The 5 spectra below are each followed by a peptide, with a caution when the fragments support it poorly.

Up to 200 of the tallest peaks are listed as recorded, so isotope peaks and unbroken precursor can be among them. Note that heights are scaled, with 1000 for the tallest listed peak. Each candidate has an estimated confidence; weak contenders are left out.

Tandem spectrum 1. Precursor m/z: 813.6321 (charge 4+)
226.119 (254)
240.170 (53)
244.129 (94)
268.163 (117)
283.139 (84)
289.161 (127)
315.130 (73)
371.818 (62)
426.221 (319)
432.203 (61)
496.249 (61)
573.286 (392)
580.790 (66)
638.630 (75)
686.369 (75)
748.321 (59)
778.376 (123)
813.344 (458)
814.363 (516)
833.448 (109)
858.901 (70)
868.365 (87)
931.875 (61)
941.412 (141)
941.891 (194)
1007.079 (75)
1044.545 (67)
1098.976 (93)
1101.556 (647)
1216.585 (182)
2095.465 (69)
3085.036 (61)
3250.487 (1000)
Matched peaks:
- y2 +NR, 289.161
- y3 +H, 426.221
- y4 +F, 573.286
- y5 +L, 686.369
- y6 +F, 833.448
- y8 +PN, 1044.545
- y9 +G, 1101.556
- y10 +N[Deamidated], 1216.585
- y15²⁺, 941.412
- y18²⁺ +SDI, 1098.976
- b3 +GVS, 244.129
- b3-H2O, 226.119
- int. GPI, 268.163
First choice: GVSVGPILSSSASDIFC[Carbamidomethyl]DNEN[Deamidated]GPNFLFHNR (prob. 90%)
Monoisotopic mass: 3250.4989 Da
Protein: Cartilage acidic protein 1 (CRTAC1, Q9NQ79)
Species: Homo sapiens

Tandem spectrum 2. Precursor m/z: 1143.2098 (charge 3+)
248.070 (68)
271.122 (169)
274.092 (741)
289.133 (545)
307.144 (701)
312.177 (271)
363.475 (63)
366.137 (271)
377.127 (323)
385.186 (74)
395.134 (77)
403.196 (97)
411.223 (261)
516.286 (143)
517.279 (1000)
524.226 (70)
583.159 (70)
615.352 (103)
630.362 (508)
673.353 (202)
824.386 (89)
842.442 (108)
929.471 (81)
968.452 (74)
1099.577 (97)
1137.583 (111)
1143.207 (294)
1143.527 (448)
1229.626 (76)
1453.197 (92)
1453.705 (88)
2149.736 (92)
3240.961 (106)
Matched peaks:
- y2 +C[Carbamidomethyl]K, 307.144
- y4 +PI, 517.279
- y5 +L, 630.362
- y7 +PD, 842.442
- y8 +S, 929.471
- y10 +GL, 1099.577
- y26²⁺, 1453.197
- b3 +FSC[Carbamidomethyl], 395.134
- b7, 824.386
- b10 +TIV, 1137.583
- y2-H2O, 289.133
- y3-NH3, 403.196
- y11-NH3, 1229.626
- b3-H2O, 377.127
- precursor³⁺, 1143.207
- int. SC[Carbamidomethyl], 248.070
- int. PGFTIV, 615.352
- y26²⁺ isotope, 1453.705
First choice: FSC[Carbamidomethyl]KPGFTIVGPN[Deamidated]SVQ[Deamidated]C[Carbamidomethyl]YHFGLSPDLPIC[Carbamidomethyl]K (prob. 65%)

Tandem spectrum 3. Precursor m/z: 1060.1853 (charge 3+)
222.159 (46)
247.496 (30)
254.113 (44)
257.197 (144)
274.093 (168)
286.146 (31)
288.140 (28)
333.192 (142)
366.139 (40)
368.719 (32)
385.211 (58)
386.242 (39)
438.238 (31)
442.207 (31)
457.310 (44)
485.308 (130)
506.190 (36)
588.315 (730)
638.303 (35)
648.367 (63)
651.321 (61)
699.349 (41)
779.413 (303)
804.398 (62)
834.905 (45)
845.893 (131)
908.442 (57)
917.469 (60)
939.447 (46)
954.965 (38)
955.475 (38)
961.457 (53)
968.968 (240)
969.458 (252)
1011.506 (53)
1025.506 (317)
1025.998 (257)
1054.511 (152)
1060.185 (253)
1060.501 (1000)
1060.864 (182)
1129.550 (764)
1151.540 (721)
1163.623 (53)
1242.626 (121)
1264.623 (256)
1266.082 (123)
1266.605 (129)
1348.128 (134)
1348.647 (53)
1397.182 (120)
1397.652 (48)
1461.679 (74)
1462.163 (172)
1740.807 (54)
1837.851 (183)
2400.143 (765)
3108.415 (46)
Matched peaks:
- y2 +WK, 333.192
- y5 +PGT, 588.315
- y7 +SE, 804.398
- y8 +I, 917.469
- y10 +PD, 1129.550
- y11 +I, 1242.626
- y15, 1740.807
- y21, 2400.143
- y22²⁺ +M, 1266.082
- y24²⁺ +VY, 1397.182
- y25²⁺ +E, 1461.679
- b2 +KK, 257.197
- b3 +E, 386.242
- b4 +V, 485.308
- b5 +Y, 648.367
- b6 +M, 779.413
- b10, 1163.623
- b14²⁺, 845.893
- b15 +F, 1837.851
- b16²⁺ +V, 968.968
- b17²⁺ +I, 1025.506
- y5-NH3²⁺, 286.146
- y6-H2O, 699.349
- precursor-NH3³⁺, 1054.511
- precursor³⁺, 1060.185
- int. PSSI, 385.211
- int. PGTW, 442.207
First choice: KKEVYMPSSIFQDDFVIPDISEPGTWK and a sodium ion in place of a proton (+21.982 Da), position not fixed by the fragments (prob. 90%)

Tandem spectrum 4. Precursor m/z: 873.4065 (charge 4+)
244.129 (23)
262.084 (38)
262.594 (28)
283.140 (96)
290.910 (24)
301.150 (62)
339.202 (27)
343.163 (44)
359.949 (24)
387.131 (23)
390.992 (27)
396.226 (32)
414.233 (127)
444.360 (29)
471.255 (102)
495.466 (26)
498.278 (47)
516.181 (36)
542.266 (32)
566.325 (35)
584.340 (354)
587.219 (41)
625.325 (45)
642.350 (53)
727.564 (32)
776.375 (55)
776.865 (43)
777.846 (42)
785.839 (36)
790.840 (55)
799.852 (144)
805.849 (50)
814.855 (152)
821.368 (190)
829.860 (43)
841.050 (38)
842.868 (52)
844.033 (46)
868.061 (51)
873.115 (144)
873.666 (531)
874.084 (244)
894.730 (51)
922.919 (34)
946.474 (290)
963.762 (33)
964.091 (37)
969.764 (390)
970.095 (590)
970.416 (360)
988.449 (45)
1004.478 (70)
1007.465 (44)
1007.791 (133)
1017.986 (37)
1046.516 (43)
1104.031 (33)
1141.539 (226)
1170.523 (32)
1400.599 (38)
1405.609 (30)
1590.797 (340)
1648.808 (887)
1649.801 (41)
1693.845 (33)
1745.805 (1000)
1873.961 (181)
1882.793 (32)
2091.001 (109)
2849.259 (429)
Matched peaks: nothing assigned
First choice: no reliable match

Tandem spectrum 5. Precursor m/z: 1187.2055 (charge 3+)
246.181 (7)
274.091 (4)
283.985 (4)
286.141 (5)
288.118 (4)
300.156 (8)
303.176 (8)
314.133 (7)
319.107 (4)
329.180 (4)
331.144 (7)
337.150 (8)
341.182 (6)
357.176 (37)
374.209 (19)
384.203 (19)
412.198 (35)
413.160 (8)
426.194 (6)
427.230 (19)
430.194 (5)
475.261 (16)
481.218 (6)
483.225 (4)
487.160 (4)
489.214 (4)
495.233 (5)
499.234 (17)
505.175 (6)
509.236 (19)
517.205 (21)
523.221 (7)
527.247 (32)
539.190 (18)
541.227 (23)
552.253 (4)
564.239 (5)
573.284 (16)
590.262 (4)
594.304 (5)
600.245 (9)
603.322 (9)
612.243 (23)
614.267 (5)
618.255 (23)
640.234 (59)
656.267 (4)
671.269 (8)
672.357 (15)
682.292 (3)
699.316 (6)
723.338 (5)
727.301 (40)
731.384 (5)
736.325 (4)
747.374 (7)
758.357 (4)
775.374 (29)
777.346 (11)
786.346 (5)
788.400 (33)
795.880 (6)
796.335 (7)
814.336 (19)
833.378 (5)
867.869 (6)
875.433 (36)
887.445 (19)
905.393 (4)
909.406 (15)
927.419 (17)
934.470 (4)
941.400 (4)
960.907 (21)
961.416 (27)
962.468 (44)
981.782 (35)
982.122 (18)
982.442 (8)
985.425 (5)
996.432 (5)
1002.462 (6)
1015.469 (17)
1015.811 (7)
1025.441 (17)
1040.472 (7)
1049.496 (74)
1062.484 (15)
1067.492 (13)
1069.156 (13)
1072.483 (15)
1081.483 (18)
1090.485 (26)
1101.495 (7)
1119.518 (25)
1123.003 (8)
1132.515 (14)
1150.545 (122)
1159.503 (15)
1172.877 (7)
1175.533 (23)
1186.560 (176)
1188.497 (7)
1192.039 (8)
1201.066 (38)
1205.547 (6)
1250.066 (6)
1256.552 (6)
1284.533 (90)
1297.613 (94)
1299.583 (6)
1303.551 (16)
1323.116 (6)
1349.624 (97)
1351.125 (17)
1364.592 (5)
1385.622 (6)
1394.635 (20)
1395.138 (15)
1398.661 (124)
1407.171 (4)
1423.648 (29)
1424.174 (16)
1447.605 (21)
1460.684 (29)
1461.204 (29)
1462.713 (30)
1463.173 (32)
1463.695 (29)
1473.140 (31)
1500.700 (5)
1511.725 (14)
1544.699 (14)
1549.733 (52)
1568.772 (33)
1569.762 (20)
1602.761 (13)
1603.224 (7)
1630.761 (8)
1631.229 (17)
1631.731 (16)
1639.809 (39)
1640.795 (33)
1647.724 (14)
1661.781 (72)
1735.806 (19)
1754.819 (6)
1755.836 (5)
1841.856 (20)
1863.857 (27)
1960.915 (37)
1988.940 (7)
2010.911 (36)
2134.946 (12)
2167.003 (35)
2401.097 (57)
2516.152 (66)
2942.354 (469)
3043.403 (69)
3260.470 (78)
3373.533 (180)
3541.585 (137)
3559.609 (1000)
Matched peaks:
- y2 +QR, 303.176
- y3 +A, 374.209
- y4 +T, 475.261
- y5 +Q, 603.322
- y6 +Q, 731.384
- y7 +G, 788.400
- y8 +S, 875.433
- y9 +S, 962.468
- y10 +S, 1049.496
- y11 +T, 1150.545
- y12 +F, 1297.613
- y13 +T, 1398.661
- y15 +GL, 1568.772
- y16 +A, 1639.809
- y18 +SD[Cation:Na], 1863.857
- y19 +F, 2010.911
- y21 +GV, 2167.003
- y22²⁺ +A, 1119.518
- y23 +Y, 2401.097
- y23²⁺, 1201.066
- y24 +D, 2516.152
- y26²⁺ +GK, 1351.125
- y27²⁺ +S, 1394.635
- y29 +PG, 2942.354
- y30 +T, 3043.403
- y32 +GC[Carbamidomethyl], 3260.470
- y33 +I, 3373.533
- b3 +ADI, 300.156
- b4 +G, 357.176
- b5 +C[Carbamidomethyl], 517.205
- b6 +T, 618.255
- b12, 1159.503
- b19²⁺, 960.907
- b20²⁺ +A, 996.432
- b22²⁺ +GL, 1081.483
- b24²⁺ +TF, 1205.547
- b26²⁺ +TS, 1299.583
- y14-H2O²⁺, 747.374
- y23-H2O²⁺, 1192.039
- y24-NH3²⁺, 1250.066
- y27-H2O²⁺, 1385.622
- y29-NH3²⁺, 1463.173
- b6-H2O, 600.245
- b22-H2O²⁺, 1072.483
- b23-H2O²⁺, 1123.003
- a4, 329.180
- a5, 489.214
- a6, 590.262
- precursor, 3559.609
- int. DIG, 286.141
- int. GC[Carbamidomethyl]T, 319.107
- int. IGC[Carbamidomethyl], 331.144
- int. PGSGK, 427.230
- b19²⁺ isotope, 961.416
- y27²⁺ isotope, 1395.138
- y15 isotope, 1569.762
First choice: ADIGC[Carbamidomethyl]TPGSGKDYAGVFSDAGLTFTSSSGQQTAQR with a sodium ion in place of a proton (+21.982 Da); the site is not settled (prob. 90%)
Protein: Complement C3 (C3, P01024)
Species: Homo sapiens

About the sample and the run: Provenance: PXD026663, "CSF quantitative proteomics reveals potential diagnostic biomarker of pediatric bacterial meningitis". The sample was taken from Homo sapiens. Enzyme used for proteolysis: trypsin. Spectra from Q Exactive. Fragment m/z values are singly charged equivalents where a charge could be assigned, and as recorded otherwise.